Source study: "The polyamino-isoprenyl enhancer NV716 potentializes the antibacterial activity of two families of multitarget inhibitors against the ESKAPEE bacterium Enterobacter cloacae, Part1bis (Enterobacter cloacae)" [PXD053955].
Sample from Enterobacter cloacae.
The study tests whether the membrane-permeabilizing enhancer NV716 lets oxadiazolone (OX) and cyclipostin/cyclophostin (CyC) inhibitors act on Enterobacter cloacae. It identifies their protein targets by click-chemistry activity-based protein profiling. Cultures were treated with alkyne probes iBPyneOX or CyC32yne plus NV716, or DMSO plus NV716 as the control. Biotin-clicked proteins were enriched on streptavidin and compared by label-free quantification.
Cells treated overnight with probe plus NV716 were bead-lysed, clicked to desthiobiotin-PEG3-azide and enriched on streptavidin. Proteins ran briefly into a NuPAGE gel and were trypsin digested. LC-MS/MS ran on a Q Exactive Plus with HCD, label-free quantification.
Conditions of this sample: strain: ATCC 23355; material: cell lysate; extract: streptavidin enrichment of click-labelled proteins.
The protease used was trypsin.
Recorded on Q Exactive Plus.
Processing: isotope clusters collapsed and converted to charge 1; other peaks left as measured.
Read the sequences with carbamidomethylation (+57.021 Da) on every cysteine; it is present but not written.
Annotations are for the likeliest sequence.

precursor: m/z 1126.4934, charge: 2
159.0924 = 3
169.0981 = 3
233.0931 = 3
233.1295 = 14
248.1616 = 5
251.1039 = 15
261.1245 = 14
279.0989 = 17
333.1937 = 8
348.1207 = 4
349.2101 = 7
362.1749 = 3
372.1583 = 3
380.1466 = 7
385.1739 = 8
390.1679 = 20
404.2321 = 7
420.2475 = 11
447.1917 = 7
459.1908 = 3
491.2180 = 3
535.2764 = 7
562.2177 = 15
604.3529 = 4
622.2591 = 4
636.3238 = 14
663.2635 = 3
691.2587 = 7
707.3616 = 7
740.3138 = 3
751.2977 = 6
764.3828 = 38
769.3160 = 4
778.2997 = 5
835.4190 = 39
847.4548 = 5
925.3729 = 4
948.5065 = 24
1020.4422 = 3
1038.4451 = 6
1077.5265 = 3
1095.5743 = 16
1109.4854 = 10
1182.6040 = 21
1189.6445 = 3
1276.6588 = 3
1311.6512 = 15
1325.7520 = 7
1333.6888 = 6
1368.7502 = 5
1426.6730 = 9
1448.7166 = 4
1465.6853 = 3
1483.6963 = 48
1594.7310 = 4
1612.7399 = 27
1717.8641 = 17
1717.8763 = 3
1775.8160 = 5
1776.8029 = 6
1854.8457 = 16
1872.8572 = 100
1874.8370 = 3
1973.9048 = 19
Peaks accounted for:
248.1616 y2 +TK
349.2101 y3 +T
420.2475 y4 +A
535.2764 y5 +D
636.3238 y6 +T
707.3616 y7 +A
764.3828 y8 +G
835.4190 y9 +A
948.5065 y10 +L
1095.5743 y11 +F
1182.6040 y12 +S
1311.6512 y13 +E
1426.6730 y14 +D
1483.6963 y15 +G
1612.7399 y16 +E
1775.8160 y17 +Y
1872.8572 y18 +P
1973.9048 y19 +T
279.0989 b2 +N(deam)Y
380.1466 b3 +T
1465.6853 y15-H2O
1594.7310 y16-H2O
1854.8457 y18-H2O
459.1908 b4-H2O
622.2591 b5-H2O
751.2977 b6-H2O
251.1039 a2
233.1295 internal PY-CO
261.1245 internal PY
362.1749 internal YTP
372.1583 internal PYE-H2O
390.1679 internal PYE
447.1917 internal PYEG
491.2180 internal TPYE
562.2177 internal PYEGD
691.2587 internal PYEGDE
Peptide candidates:
- N(deam)YTPYEGDESFLAGATDATTK, 0.98
PTMs: deamidation on N1
Elemental formula: C98H142N22O39